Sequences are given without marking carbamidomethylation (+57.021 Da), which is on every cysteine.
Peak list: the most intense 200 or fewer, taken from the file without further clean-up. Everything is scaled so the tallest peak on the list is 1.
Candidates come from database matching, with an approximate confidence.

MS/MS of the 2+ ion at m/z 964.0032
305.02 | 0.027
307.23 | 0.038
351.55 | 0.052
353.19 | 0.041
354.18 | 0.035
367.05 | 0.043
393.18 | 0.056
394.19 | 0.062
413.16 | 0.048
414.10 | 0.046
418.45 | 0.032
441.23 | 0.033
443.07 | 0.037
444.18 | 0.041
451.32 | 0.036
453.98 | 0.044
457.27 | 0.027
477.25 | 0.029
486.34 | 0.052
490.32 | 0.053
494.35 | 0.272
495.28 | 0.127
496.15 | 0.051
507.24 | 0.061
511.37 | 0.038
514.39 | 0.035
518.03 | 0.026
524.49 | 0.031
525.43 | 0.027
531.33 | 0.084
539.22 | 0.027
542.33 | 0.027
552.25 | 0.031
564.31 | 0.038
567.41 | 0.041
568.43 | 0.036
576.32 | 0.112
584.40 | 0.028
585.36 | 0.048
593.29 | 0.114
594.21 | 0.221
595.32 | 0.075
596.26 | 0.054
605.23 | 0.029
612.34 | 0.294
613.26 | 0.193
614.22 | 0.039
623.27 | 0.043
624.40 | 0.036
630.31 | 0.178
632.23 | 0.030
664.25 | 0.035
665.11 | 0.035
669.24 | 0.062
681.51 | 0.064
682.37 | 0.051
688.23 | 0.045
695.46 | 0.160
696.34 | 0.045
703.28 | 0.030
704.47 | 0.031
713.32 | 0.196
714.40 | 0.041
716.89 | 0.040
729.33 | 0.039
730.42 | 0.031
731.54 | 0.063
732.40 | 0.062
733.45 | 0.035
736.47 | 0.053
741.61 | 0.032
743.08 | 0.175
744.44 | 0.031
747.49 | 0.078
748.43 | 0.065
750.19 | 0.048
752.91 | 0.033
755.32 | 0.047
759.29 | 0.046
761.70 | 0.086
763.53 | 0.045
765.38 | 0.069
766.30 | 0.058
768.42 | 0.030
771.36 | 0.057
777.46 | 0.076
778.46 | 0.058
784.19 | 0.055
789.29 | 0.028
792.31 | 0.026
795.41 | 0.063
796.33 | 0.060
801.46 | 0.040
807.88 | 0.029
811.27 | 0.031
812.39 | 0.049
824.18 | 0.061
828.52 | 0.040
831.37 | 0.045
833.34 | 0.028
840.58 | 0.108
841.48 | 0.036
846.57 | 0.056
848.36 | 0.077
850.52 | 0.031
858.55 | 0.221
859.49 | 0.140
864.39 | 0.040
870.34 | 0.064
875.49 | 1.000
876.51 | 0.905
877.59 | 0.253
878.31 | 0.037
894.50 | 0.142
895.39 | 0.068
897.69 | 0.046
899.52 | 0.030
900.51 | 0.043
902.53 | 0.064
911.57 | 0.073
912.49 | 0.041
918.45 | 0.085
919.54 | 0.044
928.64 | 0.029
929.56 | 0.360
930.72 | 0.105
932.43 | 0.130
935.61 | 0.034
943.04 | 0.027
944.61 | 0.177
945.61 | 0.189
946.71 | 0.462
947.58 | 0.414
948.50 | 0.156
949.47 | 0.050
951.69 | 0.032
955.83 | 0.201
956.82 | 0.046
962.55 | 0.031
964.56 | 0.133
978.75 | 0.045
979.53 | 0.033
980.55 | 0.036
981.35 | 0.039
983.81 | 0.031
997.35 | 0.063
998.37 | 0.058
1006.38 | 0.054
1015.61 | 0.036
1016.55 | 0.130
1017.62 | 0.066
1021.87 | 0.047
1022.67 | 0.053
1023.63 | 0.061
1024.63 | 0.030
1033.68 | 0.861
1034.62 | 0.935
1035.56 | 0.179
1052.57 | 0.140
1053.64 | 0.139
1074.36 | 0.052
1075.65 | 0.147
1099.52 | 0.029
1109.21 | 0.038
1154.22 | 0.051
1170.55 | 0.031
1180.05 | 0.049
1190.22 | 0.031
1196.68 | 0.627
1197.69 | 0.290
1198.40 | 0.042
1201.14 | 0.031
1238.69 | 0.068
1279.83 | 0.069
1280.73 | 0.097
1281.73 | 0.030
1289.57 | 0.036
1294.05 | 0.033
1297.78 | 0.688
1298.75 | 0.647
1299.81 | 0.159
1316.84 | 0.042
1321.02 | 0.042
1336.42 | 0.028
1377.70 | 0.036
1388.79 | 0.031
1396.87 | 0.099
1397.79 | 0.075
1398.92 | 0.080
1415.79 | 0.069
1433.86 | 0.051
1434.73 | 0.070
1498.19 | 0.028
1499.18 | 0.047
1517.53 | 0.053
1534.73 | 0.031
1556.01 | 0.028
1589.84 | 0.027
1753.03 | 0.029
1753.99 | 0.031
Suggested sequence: VATTGTVTYASPNAVTAFR
Estimated probability: 99%
Theoretical neutral mass: 1925.9847 Da | Error: +3.7 ppm | Intensity explained: 43%
Peak assignments: 494.35 [y4], 531.33 [b6], 576.32 [y5-NH3], 593.29 [y5], 612.34 [b7-H2O], 630.31 [b7], 713.32 [b8-H2O], 714.40 [b8-H2O M+1], 731.54 [b8], 858.55 [y8-NH3], 859.49 [y8-NH3 M+1], 875.49 [y8], 894.50 [b9], 895.39 [b9 M+1], 944.61 [y9-H2O], 945.61 [y9-NH3], 1015.61 [y10-H2O], 1016.55 [y10-NH3], 1017.62 [y10-NH3 M+1], 1033.68 [y10], 1034.62 [b11-H2O], 1035.56 [b11-H2O M+1], 1052.57 [b11], 1196.68 [y11], 1197.69 [y11 M+1], 1280.73 [y12-NH3], 1281.73 [y12-NH3 M+1], 1297.78 [y12], 1298.75 [y12 M+1], 1396.87 [y13], 1397.79 [y13 M+1], 1415.79 [b15-H2O], 1433.86 [b15], 1753.03 [b18], 1753.99 [b18 M+1]

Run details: Sample: Cutibacterium granulosum DSM 20700. Protein cleavage by trypsin. Peptides were fragmented with CID and the spectra were recorded on Orbitrap Fusion Lumos. Expect fragment mass errors of up to 0.5 m/z.